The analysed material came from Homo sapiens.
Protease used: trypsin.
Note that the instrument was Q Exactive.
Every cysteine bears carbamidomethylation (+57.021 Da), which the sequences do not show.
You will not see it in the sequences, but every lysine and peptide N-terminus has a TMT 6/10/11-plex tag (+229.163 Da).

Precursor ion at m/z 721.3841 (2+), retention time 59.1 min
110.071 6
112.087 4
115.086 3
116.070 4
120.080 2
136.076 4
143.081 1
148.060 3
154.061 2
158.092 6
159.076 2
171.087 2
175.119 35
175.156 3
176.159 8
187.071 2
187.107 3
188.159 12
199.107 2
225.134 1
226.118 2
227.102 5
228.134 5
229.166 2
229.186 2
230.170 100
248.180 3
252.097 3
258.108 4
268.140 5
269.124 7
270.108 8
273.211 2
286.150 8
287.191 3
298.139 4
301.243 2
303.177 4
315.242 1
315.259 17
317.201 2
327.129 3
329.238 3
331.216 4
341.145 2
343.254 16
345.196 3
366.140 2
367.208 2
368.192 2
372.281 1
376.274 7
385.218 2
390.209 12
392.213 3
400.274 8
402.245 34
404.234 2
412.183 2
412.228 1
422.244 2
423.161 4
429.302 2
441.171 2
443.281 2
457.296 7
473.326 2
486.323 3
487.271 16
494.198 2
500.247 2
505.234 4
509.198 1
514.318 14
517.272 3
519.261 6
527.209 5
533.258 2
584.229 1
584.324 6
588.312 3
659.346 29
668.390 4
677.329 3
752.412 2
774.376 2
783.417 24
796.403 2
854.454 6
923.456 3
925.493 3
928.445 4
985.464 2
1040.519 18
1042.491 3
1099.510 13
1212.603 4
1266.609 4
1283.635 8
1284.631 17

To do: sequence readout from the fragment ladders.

The precursor at m/z 721.3841, charge 2+, has a neutral mass of 1440.754 Da.

y series (read from the C-terminus; start 19.018, water plus a proton):
y1 175.119: +156.101 = R
y2 303.177: +128.058 = Q
y3 402.245: +99.068 = V
y4 517.272: +115.027 = D
y5 588.312: +71.040 = A
y6 659.346: +71.034 = A
y7 774.376: +115.030 = D
y9 928.445: +154.069 = maybe G + P; order not shown
y10 985.464: +57.019 = G
y11 1042.491: +57.027 = G
y12 1099.510: +57.019 = G
Taking the last y ion from MH+ leaves 342.25 = L/I with the terminal +229.16

b fragments, read from the N-terminus, starting with one proton (1.007):
b1 343.254: +342.247 = L/I with the terminal +229.16
b2 400.274: +57.020 = G
b3 457.296: +57.022 = G
b4 514.318: +57.022 = G
b6 668.390: +154.072 = maybe G + P; order not shown
b7 783.417: +115.027 = D
b8 854.454: +71.037 = A
b9 925.493: +71.039 = A
b10 1040.519: +115.026 = D
Going from the last b ion to the whole peptide (MH+ minus water): 383.23 = a gap (residues unknown)

The steps fix LGGG<gap 154.072>DAADVQR, where a mass stands for residues that they leave open. Mass does not tell L from I, so L stands for either.

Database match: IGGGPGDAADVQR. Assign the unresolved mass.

154.072 Da is PG, whose residues add up to 154.074.
Peptide mass: 1440.752 Da (calculated).

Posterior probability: 0.99
Fragment matches:
| m/z | ion |
|---|---|
| 175.119 | y1 |
| 303.177 | y2 |
| 402.245 | y3 |
| 517.272 | y4 |
| 588.312 | y5 |
| 659.346 | y6 |
| 774.376 | y7 |
| 928.445 | y9 |
| 985.464 | y10 |
| 1042.491 | y11 |
| 1099.510 | y12 |
| 343.254 | b1 |
| 400.274 | b2 |
| 457.296 | b3 |
| 514.318 | b4 |
| 668.390 | b6 |
| 783.417 | b7 |
| 854.454 | b8 |
| 925.493 | b9 |
| 1040.519 | b10 |
| 158.092 | y1-NH3 |
| 286.150 | y2-NH3 |
| 385.218 | y3-NH3 |
| 500.247 | y4-NH3 |
| 315.259 | a1 |
| 372.281 | a2 |
| 429.302 | a3 |
| 486.323 | a4 |
| 115.086 | internal-AA-CO |
| 143.081 | internal-AA |
| 159.076 | internal-DA-CO |
| 187.071 | internal-DA |
| 228.134 | internal-VQ |
| 258.108 | internal-DAA |
| 269.124 | internal-GGGP |
| 270.108 | internal-PGD |
| 327.129 | internal-GPGD |
| 341.145 | internal-PGDA |
| 412.183 | internal-PGDAA |
| 527.209 | internal-PGDAAD |
| 112.087 | imm(R-NH3) |
| 230.170 | tag ion |